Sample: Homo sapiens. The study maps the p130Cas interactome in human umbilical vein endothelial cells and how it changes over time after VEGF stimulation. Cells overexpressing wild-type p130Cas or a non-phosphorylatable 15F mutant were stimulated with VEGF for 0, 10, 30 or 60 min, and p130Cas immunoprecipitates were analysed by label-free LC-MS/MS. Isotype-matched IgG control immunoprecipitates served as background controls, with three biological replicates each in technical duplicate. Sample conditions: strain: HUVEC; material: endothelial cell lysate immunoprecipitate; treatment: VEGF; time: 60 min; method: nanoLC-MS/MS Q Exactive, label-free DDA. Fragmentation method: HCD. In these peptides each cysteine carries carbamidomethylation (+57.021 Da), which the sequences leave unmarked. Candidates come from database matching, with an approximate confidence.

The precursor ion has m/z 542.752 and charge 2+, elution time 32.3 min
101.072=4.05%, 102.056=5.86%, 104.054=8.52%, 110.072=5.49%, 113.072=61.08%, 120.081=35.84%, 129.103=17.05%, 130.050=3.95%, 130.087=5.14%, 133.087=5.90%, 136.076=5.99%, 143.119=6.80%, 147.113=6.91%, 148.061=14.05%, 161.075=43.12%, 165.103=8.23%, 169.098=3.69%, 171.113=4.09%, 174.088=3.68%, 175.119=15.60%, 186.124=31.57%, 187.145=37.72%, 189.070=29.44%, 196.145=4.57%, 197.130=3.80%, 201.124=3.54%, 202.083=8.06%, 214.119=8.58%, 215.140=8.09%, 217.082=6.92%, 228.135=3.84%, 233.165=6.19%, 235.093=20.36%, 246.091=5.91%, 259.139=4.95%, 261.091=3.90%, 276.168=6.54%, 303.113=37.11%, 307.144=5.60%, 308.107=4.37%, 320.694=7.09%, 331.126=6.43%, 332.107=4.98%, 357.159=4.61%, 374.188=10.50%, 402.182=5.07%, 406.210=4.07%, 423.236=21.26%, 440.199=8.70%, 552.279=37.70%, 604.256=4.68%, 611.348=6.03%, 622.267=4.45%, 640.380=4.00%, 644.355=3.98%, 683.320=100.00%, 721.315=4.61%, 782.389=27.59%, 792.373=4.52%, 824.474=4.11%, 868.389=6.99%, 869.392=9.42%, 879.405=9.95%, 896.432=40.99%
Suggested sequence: GMNVMEFTR
Confidence: 0.99
Modifications: none | Formula: C45H73N13O14S2 | Protein match: Myosin-10 (MYH10, P35580) | Protein positions: 386-394 | Organism: Homo sapiens | Observed mass: 1083.489 Da
Identified fragments: [(102.056, "imm(E)"), (104.054, "imm(M)"), (120.081, "imm(F)"), (161.075, "a2"), (175.119, "y1"), (186.124, "int. NV-CO"), (189.070, "b2"), (214.119, "int. NV"), (246.091, "int. MN"), (259.139, "y2-NH3"), (261.091, "int. ME"), (276.168, "y2"), (303.113, "b3"), (374.188, "a4"), (402.182, "b4"), (406.210, "y3-NH3"), (423.236, "y3"), (552.279, "y4"), (683.320, "y5"), (782.389, "y6"), (879.405, "y7-NH3"), (896.432, "y7")]